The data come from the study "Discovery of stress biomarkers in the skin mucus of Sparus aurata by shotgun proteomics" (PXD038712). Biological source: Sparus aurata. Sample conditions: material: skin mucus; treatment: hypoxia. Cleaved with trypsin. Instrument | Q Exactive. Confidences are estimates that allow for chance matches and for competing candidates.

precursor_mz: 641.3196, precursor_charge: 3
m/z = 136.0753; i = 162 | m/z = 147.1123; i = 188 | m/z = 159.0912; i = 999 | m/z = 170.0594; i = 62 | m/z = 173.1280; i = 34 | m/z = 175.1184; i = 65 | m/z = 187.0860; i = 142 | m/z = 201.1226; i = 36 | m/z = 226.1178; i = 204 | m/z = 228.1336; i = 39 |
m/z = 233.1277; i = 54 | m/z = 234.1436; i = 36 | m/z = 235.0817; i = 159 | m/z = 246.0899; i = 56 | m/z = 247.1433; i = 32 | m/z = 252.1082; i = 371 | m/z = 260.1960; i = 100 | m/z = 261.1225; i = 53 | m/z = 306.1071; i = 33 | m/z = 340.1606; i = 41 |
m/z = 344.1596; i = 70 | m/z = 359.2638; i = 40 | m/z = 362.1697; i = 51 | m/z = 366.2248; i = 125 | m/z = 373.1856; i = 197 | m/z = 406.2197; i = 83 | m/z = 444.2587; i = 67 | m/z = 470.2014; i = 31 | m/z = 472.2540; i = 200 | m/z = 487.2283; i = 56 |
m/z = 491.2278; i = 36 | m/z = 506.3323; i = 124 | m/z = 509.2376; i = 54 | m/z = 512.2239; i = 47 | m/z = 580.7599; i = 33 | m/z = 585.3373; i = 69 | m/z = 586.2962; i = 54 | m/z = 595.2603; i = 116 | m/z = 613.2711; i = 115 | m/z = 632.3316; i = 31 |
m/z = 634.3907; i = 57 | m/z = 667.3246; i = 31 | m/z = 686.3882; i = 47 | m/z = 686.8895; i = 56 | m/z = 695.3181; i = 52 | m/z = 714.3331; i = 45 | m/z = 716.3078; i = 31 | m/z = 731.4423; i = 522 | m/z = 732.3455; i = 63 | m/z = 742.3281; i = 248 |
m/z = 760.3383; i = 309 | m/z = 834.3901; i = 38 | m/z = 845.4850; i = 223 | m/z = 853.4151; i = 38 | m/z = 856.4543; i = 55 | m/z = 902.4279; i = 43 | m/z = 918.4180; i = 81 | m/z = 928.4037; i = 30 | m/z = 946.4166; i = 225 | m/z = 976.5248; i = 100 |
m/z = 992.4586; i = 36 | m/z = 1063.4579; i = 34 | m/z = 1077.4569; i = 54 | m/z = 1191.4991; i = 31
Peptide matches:
1) NHPYTFWMNPQFVIK: 99%
Elemental formula: C93H128N22O21S
Calculated mass: 1920.9345 Da
Mass error: +1.3 ppm
Cleavages seen: 12 of 14
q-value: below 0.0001
Neutral mass: 1920.937 Da
Order taken from the database: N1-H2, P3-Y4
Ion assignments:
imm(W) 159.0912
y6 731.4423
b2 252.1082
b6 760.3383
b6-H2O 742.3281
b7 946.4166
y7 845.4850
int. PQ 226.1178
int. PQFV 472.2540
int. PQF 373.1856
y1 147.1123
imm(Y) 136.0753
b2-NH3 235.0817
y6++ 366.2248
y4 506.3323
b5-H2O 595.2603
b5 613.2711
y8 976.5248
y2 260.1960
a7 918.4180
int. PYT-H2O 344.1596
int. PQFVI 585.3373
a6 732.3455
y5 634.3907
int. MN 246.0899
int. NPQF 487.2283
int. PY-CO 233.1277
b8 1077.4569
int. PYTF 509.2376
int. PY 261.1225
int. PYTFW 695.3181
int. PYT 362.1697
b4 512.2239
int. NPQ 340.1606
y3 359.2638
int. FV 247.1433
b9 1191.4991
b7-H2O 928.4037